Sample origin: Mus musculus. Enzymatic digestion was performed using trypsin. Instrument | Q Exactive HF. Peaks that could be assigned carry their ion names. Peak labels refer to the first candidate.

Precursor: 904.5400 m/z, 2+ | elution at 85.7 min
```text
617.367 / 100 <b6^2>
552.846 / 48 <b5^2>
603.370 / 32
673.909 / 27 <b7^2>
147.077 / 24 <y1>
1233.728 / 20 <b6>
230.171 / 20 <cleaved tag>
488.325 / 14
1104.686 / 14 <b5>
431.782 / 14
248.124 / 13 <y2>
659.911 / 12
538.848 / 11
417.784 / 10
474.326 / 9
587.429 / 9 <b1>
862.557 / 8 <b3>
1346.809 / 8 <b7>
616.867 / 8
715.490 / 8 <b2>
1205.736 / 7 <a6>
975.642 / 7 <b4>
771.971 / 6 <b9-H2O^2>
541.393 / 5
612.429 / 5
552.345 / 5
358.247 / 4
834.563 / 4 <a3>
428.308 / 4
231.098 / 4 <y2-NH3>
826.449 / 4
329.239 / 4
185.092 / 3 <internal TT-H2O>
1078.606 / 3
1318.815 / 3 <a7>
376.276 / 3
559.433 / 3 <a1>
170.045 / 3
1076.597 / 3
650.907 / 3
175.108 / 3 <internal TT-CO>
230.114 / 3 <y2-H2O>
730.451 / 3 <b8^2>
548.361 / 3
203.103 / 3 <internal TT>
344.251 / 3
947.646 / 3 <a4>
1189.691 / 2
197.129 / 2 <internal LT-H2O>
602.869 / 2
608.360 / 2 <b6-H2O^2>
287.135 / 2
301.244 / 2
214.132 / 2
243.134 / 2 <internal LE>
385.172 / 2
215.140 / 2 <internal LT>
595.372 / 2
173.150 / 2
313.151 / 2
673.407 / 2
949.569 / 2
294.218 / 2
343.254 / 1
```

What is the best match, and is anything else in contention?
1) (tmt)-K(tmt)QFLEELLTTQ (99%)

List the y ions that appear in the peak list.
y1 and y2.

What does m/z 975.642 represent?
Identity of m/z 975.642: b4 - the first 4 residues (KQFL), charge 1+.